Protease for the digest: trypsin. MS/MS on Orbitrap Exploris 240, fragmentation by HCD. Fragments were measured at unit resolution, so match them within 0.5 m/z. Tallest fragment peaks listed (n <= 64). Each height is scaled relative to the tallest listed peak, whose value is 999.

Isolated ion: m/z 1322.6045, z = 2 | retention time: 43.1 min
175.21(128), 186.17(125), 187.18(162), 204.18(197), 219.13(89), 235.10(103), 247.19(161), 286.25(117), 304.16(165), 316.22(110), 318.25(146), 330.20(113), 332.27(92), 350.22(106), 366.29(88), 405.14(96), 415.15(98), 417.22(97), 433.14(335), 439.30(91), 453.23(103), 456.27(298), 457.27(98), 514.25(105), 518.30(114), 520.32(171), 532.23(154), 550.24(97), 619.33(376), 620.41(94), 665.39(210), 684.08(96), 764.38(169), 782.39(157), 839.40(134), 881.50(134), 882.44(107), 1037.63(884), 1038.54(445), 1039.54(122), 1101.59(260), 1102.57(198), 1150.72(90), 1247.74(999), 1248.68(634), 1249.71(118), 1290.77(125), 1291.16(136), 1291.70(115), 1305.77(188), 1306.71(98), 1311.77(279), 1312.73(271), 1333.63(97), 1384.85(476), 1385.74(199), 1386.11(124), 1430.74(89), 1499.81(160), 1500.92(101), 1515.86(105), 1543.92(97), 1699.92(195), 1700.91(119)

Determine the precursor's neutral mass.
Neutral mass = 2 × (m/z − 1.00728) = 2643.194 Da.

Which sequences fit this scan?
DMGEVSYVSLDHPIPTGYYPTM[Oxidation]R
Chance of being right: 0.99

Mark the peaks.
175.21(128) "y1", 186.17(125) "?", 187.18(162) "?", 204.18(197) "?", 219.13(89) "a2", 235.10(103) "?", 247.19(161) "b2", 286.25(117) "b3-H2O", 304.16(165) "b3", 316.22(110) "?", 318.25(146) "?", 330.20(113) "?", 332.27(92) "?", 350.22(106) "?", 366.29(88) "?", 405.14(96) "?", 415.15(98) "b4-H2O", 417.22(97) "?", 433.14(335) "b4", 439.30(91) "?", 453.23(103) "?", 456.27(298) "?", 457.27(98) "?", 514.25(105) "b5-H2O", 518.30(114) "?", 520.32(171) "y4", 532.23(154) "b5", 550.24(97) "?", 619.33(376) "b6", 620.41(94) "b6 M+1", 665.39(210) "y5-H2O", 684.08(96) "?", 764.38(169) "b7-H2O", 782.39(157) "b7", 839.40(134) "?", 881.50(134) "b8", 882.44(107) "?", 1037.63(884) "?", 1038.54(445) "?", 1039.54(122) "?", 1101.59(260) "y9", 1102.57(198) "y9 M+1", 1150.72(90) "?", 1247.74(999) "?", 1248.68(634) "?", 1249.71(118) "?", 1290.77(125) "?", 1291.16(136) "?", 1291.70(115) "?", 1305.77(188) "?", 1306.71(98) "?", 1311.77(279) "y11", 1312.73(271) "y11 M+1", 1333.63(97) "b12", 1384.85(476) "?", 1385.74(199) "?", 1386.11(124) "?", 1430.74(89) "b13", 1499.81(160) "?", 1500.92(101) "?", 1515.86(105) "?", 1543.92(97) "b14", 1699.92(195) "?", 1700.91(119) "?"

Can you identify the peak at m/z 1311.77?
m/z 1311.77, ion y11, the last 11 residues (PIPTGYYPTMR), charge 1+.